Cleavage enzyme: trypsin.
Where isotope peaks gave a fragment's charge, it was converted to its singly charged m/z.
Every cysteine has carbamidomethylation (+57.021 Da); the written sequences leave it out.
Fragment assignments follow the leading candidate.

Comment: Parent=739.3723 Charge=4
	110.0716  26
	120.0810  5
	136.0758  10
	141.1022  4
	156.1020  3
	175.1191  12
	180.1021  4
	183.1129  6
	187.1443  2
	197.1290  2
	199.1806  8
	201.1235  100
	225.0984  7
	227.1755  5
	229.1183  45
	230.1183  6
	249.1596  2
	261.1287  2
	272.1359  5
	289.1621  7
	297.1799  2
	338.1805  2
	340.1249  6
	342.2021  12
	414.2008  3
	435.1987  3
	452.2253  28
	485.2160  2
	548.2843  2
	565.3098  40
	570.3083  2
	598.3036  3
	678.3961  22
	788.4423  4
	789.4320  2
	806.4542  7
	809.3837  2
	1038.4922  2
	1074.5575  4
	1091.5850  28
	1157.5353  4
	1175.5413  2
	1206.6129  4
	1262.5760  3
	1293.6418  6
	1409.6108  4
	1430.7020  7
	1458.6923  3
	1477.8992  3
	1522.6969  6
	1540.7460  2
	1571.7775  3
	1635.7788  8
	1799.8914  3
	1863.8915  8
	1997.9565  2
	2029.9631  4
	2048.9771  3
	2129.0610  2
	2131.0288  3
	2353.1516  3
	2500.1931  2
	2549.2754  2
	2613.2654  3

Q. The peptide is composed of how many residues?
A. Peptide length = 25 residues.

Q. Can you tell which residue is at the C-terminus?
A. Arginine (R).

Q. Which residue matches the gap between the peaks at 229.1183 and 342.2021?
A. gap=113.0838; residue=leucine or isoleucine (L/I); residue mass=113.0841

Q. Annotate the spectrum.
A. 175.1191 y1, 289.1621 y2, 452.2253 y3, 565.3098 y4, 678.3961 y5, 806.4542 y6, 1091.5850 y9, 1206.6129 y10, 1293.6418 y11, 1430.7020 y12, 2129.0610 y18, 2353.1516 y20, 2500.1931 y21, 2613.2654 y22, 229.1183 b2, 342.2021 b3, 1863.8915 b16, 272.1359 y2-17, 435.1987 y3-17, 548.2843 y4-17, 789.4320 y6-17, 1074.5575 y9-17, 1540.7460 y13-18, 1997.9565 y17-18, 2549.2754 y22-64, 1799.8914 b16-64, 2029.9631 b18-18, 2131.0288 b19-18, 201.1235 a2, 199.1806 internal LL-28, 225.0984 internal SH, 227.1755 internal LL, 261.1287 internal LM(+15.99), 338.1805 internal SHL, 340.1249 internal HSD, 414.2008 internal PSTQ, 485.2160 internal LM(+15.99)SH, 110.0716 Imm-H, 136.0758 Imm-Y

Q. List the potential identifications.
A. DLLLM(+15.99)SHLQETVQHSDPSTQILYNR - 0.99

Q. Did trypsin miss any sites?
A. The peptide contains none.

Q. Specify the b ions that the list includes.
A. b2, b3 and b16.

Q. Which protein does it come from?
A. Eukaryotic translation initiation factor 3 subunit C (LOC118274724, A0A2H1V5U3, Spodoptera frugiperda), residues 551 to 575; the same sequence is also encoded elsewhere (other genes: 1).

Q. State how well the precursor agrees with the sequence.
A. From the calculated m/z, 739.3724, an error of -0.1 ppm follows.